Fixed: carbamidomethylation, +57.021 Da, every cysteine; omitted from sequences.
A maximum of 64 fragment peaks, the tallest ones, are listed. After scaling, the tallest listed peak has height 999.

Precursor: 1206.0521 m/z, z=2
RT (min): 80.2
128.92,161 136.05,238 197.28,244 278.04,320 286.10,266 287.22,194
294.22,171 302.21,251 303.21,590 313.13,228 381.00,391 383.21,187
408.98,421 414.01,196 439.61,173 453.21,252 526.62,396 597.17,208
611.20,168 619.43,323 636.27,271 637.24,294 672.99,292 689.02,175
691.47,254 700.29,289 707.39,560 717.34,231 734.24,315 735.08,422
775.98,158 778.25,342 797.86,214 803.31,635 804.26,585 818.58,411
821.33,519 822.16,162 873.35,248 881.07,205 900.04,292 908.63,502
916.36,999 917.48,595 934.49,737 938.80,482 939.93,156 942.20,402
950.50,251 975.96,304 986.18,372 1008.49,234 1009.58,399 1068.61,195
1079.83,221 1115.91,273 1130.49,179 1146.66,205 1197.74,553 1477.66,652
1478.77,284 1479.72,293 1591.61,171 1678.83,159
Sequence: [Carbamyl]-AYMTSHSIPDGSIATEAFGEQR
Chance of being right: 0.85
Mods: carbamylation on the N-terminus
Elemental formula: C102H155N29O37S
Calculated monoisotopic mass: 2410.0859 Da
Mass error: +1.5 ppm
Explained intensity: 41%
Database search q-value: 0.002
From protein: OmpA family protein (N4G62_03365, A0ABU5LM94)
Protein positions: 325-346
Neutral mass: 2410.090 Da
Stretches of unproven order: A1-Y2, T4-S5, P9-D10, G11-I13, A14-E16, F18-E20, Q21-R22
Matched peaks: 136.05 (immonium Y) | 278.04 (b2) | 286.10 (y2-17) | 303.21 (y2) | 381.00 (a3) | 408.98 (b3) | 597.17 (b5) | 636.27 (y5) | 707.39 (y6) | 734.24 (b6) | 803.31 (b7-18) | 821.33 (b7) | 822.16 (b7 13C) | 916.36 (b8-18) | 917.48 (b8-18 13C) | 934.49 (b8) | 1008.49 (y9) | 1146.66 (b10) | 1477.66 (y14) | 1478.77 (y14 13C)

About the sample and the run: The study's record names Rhizobium sp. Leaf68 and Sphingomonas sp. Leaf257. Two leaf commensal bacteria, Sphingomonas Leaf257 and Rhizobium Leaf68, were recovered from Arabidopsis phyllosphere after mono- or co-colonization and their proteomes compared. Growth on agar served as a reference to in planta conditions. The aim was to test whether co-occurrence shifts proteome allocation. The protease here was trypsin. Spectra were recorded on Orbitrap Fusion using HCD fragmentation. The fragment scans are low resolution (about ±0.5 m/z).